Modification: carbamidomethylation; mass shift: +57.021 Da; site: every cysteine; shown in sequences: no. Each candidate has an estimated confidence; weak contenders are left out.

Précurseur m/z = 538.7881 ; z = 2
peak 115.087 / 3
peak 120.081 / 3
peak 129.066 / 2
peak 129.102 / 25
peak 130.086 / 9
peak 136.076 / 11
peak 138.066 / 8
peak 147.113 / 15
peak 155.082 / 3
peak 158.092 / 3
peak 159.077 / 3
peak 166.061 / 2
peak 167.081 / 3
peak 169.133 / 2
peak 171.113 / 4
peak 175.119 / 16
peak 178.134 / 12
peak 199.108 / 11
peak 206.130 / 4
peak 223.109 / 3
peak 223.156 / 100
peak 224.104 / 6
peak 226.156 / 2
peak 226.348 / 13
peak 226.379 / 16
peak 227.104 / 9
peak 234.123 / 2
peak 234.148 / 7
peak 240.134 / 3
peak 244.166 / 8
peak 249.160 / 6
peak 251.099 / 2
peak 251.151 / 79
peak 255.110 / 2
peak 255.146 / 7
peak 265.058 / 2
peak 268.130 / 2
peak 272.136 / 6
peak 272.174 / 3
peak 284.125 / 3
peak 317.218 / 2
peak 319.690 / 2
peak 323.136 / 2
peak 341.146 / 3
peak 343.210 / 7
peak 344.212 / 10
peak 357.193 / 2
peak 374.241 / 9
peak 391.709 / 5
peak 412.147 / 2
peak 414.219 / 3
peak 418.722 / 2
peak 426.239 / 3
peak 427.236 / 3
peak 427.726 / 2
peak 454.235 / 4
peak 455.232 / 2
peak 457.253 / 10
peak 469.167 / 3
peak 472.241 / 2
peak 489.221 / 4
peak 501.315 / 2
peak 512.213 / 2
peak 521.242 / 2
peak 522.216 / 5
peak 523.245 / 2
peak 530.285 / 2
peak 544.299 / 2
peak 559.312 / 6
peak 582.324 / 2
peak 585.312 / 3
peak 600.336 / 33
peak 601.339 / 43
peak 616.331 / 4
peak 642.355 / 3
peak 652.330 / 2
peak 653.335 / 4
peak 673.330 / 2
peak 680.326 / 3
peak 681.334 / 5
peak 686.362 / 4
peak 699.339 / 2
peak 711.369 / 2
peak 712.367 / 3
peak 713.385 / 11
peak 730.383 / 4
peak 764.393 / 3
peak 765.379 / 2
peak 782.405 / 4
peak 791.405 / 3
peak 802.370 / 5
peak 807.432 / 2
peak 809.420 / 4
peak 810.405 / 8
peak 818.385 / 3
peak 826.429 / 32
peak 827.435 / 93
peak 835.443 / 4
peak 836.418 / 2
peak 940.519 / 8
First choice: HLPEPEGGLK [99%]
Modifications: none
Formula: C48H77N13O15
Monoisotopic mass: 1075.5662 Da
Error: -4.2 ppm
Explained intensity: 38%
Bond coverage: 5 of 9
From protein: Non-receptor tyrosine-protein kinase TNK1 (TNK1, Q13470)
Position in protein: 99-108
Neutral mass: 1075.562 Da
Fragment matches: y1 at 147.113; y3 at 317.218; y4 at 374.241; y6 at 600.336; y8 at 826.429; b2 at 251.151; y1-18 at 129.102; y1-17 at 130.086; y6-18 at 582.324; y7-18 at 711.369; a2 at 223.156; int. PEG at 284.125; int. PEGG at 341.146

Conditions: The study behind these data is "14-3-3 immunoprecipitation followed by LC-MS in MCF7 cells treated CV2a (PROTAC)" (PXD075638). Source organism: Homo sapiens. Recorded for this sample: strain: MCF7; material: cells; extract: pan-14-3-3 immunoprecipitation. Peptides were produced with trypsin as the protease. Setup: Orbitrap Exploris 480, HCD.